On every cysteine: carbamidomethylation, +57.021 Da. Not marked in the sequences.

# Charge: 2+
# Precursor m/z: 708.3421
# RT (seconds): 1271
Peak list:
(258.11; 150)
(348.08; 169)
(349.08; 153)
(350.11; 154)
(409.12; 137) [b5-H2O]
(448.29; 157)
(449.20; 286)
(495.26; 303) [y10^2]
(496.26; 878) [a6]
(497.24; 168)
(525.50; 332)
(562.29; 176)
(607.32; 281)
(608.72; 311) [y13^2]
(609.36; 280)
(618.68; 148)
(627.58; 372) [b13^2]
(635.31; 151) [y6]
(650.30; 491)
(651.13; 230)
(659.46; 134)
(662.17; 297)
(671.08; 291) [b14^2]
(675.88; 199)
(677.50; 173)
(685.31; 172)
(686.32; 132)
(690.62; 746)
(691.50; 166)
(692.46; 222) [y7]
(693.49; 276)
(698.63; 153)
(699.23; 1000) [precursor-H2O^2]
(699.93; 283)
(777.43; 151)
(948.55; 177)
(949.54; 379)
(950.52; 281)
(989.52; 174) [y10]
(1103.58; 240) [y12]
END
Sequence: AQIGGPEAGKSEQSG, confident
Precursor mass error: +0.6 ppm
Cleavages seen: 7 of 14
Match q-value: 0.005
Taxon: Mus musculus
Specificity: one end was not made by the enzyme

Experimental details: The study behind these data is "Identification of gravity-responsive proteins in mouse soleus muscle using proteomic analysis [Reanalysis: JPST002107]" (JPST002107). Organism(s): Mus musculus. Conditions of this sample: strain: C57BL/6J; material: soleus muscle; treatment: hypergravity. Enzyme: trypsin. Instrument for these spectra: LTQ Orbitrap Elite. Fragment tolerance: 0.5 m/z.